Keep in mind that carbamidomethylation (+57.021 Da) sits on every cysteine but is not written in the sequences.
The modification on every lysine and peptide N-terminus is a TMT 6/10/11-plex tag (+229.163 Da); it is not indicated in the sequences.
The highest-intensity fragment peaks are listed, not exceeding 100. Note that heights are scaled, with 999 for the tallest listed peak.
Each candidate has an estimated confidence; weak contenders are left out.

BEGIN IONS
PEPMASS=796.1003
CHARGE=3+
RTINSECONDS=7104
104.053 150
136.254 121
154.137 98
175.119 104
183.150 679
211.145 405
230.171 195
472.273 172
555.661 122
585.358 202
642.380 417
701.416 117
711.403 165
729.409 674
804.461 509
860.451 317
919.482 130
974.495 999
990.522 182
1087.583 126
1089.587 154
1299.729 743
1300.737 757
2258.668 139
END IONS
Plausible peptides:
* QGGLGSMNIPLVADLTQSISR (near certain)
Modified residues: only the fixed ones
Elemental formula: C99[13C]4H177N28[15N]O33S
Precursor mass error: -4.1 ppm
Intensity explained: 94%
Backbone bonds with an ion: 12 of 20
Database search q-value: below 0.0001
Protein: Peroxiredoxin-1 (prdx2, Q6DGJ6)
Protein's organism: Danio rerio
Fragment matches:
974.495: b8
1300.737: y12 isotope
1299.729: y12
183.150: internal IP-CO
729.409: b6
804.461: y7
642.380: b5
211.145: internal IP
860.451: b7
585.358: b4
230.171: intact tag
990.522: y9
472.273: b3
711.403: b6-H2O
1089.587: y10
104.053: immonium M
919.482: y8
1087.583: b9
701.416: a6
175.119: y1

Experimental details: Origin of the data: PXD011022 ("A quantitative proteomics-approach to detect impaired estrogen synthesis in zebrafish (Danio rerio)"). Organism: Danio rerio. Tissue homogenized in urea/thiourea/CHAPS/TEAB; TCEP reduction, iodoacetamide alkylation, overnight trypsin digestion; TMT-6plex labelling and pooling; nanoLC gradient 5–95% acetonitrile, data-dependent acquisition on Q Exactive. Sample details: material: testis; time: 21 days exposure. The protein sample was treated with trypsin for digestion. The instrument was Q Exactive.